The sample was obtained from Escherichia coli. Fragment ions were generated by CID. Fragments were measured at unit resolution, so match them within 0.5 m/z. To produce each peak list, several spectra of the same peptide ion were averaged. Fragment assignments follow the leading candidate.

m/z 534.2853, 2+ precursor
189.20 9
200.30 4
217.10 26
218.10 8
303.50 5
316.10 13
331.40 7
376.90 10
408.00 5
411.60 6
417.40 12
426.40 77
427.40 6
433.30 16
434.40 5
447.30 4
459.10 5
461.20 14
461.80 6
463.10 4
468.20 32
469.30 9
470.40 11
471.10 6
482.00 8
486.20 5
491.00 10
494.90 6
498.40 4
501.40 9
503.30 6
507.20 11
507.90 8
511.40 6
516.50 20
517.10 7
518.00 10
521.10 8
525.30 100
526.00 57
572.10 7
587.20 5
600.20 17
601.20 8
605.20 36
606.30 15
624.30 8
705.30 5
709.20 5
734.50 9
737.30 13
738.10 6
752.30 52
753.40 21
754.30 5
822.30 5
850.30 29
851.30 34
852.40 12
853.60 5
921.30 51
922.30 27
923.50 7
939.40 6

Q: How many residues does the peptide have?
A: Peptide length = 9 residues.

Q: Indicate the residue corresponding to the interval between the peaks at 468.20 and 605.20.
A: Difference 137.00, in line with histidine (H) (residue mass 137.06).

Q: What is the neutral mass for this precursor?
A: Computed: 1066.556 Da. Method: (m/z − 1.00728) × 2.

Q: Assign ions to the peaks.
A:
ion	m/z
y4	468.20
y5	605.20
y6	752.30
y6²⁺	376.90
y7	851.30
y7²⁺	426.40
y8²⁺	491.00
b2	217.10
b3	316.10
b4	463.10
b5	600.20
b6	737.30
b7	850.30
b8	921.30
b8²⁺	461.20
y5-H2O	587.20
a6	709.20
a7	822.30
precursor-H2O²⁺	525.30
precursor-NH3²⁺	526.00
y4 13C	469.30
b5 13C	601.20
y5 13C	606.30
y6 13C	753.40
y7 13C	852.40
b8 13C	922.30

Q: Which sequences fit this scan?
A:
- SEVFHHLAK [high]

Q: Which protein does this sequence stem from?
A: Enolase (eno, P0A6P9), residues 187 to 195.

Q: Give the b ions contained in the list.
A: b2, b3, b4, b5, b6, b7 and b8.

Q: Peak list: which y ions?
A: y4, y5, y6, y7 and y8.